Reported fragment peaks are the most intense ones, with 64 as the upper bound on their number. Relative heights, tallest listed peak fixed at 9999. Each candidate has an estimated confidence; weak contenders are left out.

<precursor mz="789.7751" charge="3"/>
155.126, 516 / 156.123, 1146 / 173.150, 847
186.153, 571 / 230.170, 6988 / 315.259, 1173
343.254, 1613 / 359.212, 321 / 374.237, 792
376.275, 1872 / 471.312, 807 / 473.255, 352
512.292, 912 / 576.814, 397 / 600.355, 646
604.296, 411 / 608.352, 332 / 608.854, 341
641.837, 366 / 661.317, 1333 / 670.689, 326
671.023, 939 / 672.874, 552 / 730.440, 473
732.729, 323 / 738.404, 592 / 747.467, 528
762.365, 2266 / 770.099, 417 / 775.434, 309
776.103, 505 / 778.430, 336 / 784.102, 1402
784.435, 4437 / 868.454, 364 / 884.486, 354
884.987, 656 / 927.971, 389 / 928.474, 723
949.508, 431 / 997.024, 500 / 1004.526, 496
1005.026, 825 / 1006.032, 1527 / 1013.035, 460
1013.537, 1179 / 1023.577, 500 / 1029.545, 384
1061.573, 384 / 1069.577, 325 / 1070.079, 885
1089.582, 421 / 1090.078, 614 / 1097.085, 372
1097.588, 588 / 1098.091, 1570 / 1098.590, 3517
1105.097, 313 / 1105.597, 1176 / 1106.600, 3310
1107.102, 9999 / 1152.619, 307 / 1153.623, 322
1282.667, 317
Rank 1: (+229.16)-IQEK(+229.16)EEEFENTRK(+229.16)
Chance of being right: 0.99
Mods: a TMT 6/10/11-plex tag on the N-terminus, a TMT 6/10/11-plex tag on K4 and a TMT 6/10/11-plex tag on K13
Formula: C95[13C]12H174N23[15N]3O33
Precursor mass error: -0.7 ppm
Share of listed intensity explained: 33%
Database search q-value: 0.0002
Measured neutral mass: 2366.303 Da
Order not fixed by the main ion series: K4-E6, F8-E9, N10-R12
Peaks accounted for: 376.275 (y1), 747.467 (y4), 374.237 (y4(2+)), 1023.577 (y6), 512.292 (y6(2+)), 1152.619 (y7), 576.814 (y7(2+)), 884.486 (y10(2+)), 1013.035 (y12(2+)), 343.254 (b1), 471.312 (b2), 600.355 (b3), 608.352 (b6(2+)), 672.874 (b7(2+)), 730.440 (y4-NH3), 1004.526 (y12-NH3(2+)), 315.259 (a1), 784.102 (parent-NH3(3+)), 230.170 (tag ion), 608.854 (b6(2+) iso1), 884.987 (y10(2+) iso1), 1005.026 (y12-NH3(2+) iso1), 1153.623 (y7 iso1)

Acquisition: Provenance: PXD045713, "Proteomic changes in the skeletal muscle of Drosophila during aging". Organism of origin: Drosophila melanogaster. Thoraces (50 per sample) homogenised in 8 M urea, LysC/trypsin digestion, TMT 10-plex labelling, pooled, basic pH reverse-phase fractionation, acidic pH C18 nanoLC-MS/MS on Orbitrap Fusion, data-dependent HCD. Conditions of this sample: run type: fraction series; strain: w1118; material: thorax (skeletal muscle), male; mixed conditions: age 1 week and 8 weeks; fraction: 9. Digestion was done with trypsin. Instrument: Orbitrap Fusion (fragmentation by HCD).